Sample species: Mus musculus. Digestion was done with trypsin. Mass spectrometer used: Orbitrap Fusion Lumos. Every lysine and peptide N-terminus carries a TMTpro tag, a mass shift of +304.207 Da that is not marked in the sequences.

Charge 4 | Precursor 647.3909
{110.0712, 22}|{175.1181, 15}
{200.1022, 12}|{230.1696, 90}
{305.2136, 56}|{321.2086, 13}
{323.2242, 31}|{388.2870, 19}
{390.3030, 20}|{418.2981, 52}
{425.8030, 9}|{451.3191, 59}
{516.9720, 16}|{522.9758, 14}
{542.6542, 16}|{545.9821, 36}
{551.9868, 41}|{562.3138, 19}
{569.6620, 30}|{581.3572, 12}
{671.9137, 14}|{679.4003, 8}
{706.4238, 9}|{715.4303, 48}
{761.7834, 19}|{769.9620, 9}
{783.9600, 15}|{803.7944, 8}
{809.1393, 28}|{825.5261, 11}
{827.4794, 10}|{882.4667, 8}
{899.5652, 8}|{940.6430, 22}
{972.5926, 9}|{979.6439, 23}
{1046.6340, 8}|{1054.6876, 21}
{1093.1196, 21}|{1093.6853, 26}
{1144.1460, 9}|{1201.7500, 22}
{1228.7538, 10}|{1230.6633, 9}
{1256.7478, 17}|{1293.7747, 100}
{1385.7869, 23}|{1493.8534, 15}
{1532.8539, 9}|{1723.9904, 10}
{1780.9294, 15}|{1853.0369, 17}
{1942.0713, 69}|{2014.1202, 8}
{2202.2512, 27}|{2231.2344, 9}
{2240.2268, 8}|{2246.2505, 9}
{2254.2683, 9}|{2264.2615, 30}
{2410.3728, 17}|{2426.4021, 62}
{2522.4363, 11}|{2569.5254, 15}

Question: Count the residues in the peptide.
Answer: Peptide length = 11 residues.

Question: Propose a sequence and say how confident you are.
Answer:
1. IKENYEFNGKK (near certain, 99%)

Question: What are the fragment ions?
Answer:
cleaved tag 305.2136
a1 390.3030
b1 418.2981
b2(2+) 425.8030
y1 451.3191
y3 940.6430
b3 979.6439
y4 1054.6876
b4 1093.6853
y5 1201.7500
a5 1228.7538
b5 1256.7478
parent(2+) 1293.7747
b6 1385.7869
y7 1493.8534
b7 1532.8539

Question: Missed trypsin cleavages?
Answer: 2 missed: after K2 and K10.

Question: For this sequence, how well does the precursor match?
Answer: Theoretical m/z 647.3904; mass error +0.8 ppm.

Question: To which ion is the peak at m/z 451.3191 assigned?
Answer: The signal at m/z 451.3191 is annotated y1: the last residue (K), charge 1+.

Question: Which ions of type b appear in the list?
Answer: b1, b2, b3, b4, b5, b6 and b7.